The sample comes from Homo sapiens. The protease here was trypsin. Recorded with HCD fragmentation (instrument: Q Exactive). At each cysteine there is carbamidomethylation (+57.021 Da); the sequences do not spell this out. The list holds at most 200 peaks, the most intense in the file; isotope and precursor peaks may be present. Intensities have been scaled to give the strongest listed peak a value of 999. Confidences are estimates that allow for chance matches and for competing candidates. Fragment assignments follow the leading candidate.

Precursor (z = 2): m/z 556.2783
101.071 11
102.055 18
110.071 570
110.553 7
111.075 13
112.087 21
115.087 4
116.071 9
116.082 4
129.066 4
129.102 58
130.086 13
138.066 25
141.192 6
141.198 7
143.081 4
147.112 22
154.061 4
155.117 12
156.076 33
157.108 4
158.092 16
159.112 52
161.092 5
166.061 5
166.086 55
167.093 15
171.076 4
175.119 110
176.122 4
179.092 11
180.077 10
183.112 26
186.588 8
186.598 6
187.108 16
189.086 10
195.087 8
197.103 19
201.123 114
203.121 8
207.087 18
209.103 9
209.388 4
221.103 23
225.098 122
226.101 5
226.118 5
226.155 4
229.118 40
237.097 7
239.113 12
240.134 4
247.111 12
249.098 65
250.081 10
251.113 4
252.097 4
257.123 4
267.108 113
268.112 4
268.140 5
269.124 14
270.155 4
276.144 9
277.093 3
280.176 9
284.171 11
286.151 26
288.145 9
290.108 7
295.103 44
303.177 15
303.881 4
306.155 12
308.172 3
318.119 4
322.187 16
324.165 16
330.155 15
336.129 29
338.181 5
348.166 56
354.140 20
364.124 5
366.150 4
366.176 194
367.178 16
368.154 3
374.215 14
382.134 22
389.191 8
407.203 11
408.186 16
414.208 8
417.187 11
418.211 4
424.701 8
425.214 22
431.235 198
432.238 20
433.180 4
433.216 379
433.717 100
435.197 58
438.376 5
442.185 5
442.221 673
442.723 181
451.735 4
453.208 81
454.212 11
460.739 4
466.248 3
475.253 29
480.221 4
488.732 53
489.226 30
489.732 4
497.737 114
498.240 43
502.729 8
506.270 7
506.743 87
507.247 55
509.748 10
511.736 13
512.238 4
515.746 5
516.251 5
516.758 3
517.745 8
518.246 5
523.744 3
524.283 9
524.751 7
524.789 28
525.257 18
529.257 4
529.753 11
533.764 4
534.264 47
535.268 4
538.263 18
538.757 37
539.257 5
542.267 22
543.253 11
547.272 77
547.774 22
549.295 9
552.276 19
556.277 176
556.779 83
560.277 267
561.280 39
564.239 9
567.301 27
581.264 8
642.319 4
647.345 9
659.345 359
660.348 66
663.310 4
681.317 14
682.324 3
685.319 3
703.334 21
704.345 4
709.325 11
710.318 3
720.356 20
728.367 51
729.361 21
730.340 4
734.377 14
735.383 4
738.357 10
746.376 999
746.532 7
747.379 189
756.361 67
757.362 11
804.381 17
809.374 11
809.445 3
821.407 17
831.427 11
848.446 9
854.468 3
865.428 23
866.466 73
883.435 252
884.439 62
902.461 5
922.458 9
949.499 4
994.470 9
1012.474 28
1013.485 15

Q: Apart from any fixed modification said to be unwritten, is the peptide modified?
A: No, there is none to report.

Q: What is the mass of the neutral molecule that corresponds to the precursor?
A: 1110.542 Da [(m/z − 1.00728) × 2].

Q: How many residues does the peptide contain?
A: 10 residues in total.

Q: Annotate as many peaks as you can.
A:
175.12 y1
303.18 y2
374.22 y3
431.24 y4
560.28 y5
659.35 y6
746.38 y7
883.44 y8
442.22 y8²⁺
1012.47 y9
506.74 y9²⁺
229.12 b2
366.18 b3
453.21 b4
552.28 b5
681.32 b6
809.37 b8
157.11 y1-H2O
158.09 y1-NH3
286.15 y2-NH3
414.21 y4-NH3
542.27 y5-H2O
543.25 y5-NH3
642.32 y6-NH3
728.37 y7-H2O
865.43 y8-H2O
433.22 y8-H2O²⁺
994.47 y9-H2O
497.74 y9-H2O²⁺
348.17 b3-H2O
435.20 b4-H2O
534.26 b5-H2O
663.31 b6-H2O
201.12 a2
338.18 a3
425.21 a4
524.28 a5
547.27 precursor-H2O²⁺
556.28 precursor²⁺
129.07 int. GA
159.11 int. SV-CO
187.11 int. SV
197.10 int. HS-CO
207.09 int. HS-H2O
225.10 int. HS
239.11 int. EH-CO
249.10 int. EH-H2O
257.12 int. GAQ
267.11 int. EH
306.16 int. HSV-H2O
324.17 int. HSV
336.13 int. EHS-H2O
354.14 int. EHS
101.07 Imm-Q
102.06 Imm-E
110.07 Imm-H
112.09 Imm-R-NH3
111.08 Imm-H 13C
176.12 y1 13C
226.10 int. HS 13C
268.11 int. EH 13C
367.18 b3 13C
432.24 y4 13C
433.72 y8-H2O²⁺ 13C
442.72 y8²⁺ 13C
454.21 b4 13C
498.24 y9-H2O²⁺ 13C
507.25 y9²⁺ 13C
535.27 b5-H2O 13C
547.77 precursor-H2O²⁺ 13C
556.78 precursor²⁺ 13C
561.28 y5 13C
660.35 y6 13C
682.32 b6 13C
747.38 y7 13C
884.44 y8 13C
1013.49 y9 13C

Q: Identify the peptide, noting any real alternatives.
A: VEHSVEGAQR
Estimated confidence: 0.99
Alternatives: -

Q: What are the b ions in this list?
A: b2, b3, b4, b5, b6 and b8.

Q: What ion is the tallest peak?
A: Identity of m/z 746.376: y7 - the last 7 residues (SVEGAQR), charge 1+.

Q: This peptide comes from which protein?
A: Junctophilin-2 (JPH2, Q9BR39), residues 366 to 375.

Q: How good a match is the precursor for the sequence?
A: We calculate m/z 556.2782, so the error is +0.2 ppm.